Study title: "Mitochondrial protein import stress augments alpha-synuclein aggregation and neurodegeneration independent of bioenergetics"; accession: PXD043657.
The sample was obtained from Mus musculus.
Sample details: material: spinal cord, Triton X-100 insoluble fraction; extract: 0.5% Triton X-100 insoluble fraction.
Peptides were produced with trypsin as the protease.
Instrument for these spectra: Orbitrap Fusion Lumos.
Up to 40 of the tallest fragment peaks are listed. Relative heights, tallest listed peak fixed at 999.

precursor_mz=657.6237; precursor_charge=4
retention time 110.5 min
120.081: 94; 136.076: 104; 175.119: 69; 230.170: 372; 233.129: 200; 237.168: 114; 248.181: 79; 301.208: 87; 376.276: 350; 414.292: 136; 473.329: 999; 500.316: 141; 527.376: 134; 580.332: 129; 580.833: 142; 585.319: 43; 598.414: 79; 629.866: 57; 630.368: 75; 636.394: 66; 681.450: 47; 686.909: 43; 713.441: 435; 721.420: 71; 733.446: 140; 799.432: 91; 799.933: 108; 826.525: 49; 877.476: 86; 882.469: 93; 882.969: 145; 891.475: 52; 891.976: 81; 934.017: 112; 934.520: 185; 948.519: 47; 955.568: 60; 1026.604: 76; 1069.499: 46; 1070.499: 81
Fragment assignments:
- 376.276: y1 +K(+229.16)
- 473.329: y2 +P
- 237.168: y2 2+
- 636.394: y3 +Y
- 733.446: y4 +P
- 301.208: b1 +(+229.16)-A
- 414.292: b2 +L
- 527.376: b3 +L
- 598.414: b4 +A
- 713.441: b5 +D
- 826.525: b6 +I
- 955.568: b7 +E
- 1026.604: b8 +A
- 799.432: b12 2+
- 891.475: b14 2+ +PS
- 882.469: b14-H2O 2+
- 882.969: b14-NH3 2+
- 136.076: immonium Y
- 230.170: tag ion
- 799.933: b12 2+ 13C
- 891.976: b14 2+ 13C
First choice: (+229.16)-ALLADIEAHYRDPSLPYPK(+229.16), 0.99
PTMs: a TMT 6/10/11-plex tag on the N-terminus and a TMT 6/10/11-plex tag on K19
Chemical formula: C116[13C]8H193N27[15N]2O33
Theoretical neutral mass: 2626.4525 Da
Precursor error: +5.0 ppm
Share of listed intensity explained: 68%
Protein's organism: Mus musculus
Observed mass: 2626.466 Da
Residues the ladder does not order: H9-D12, P13-S14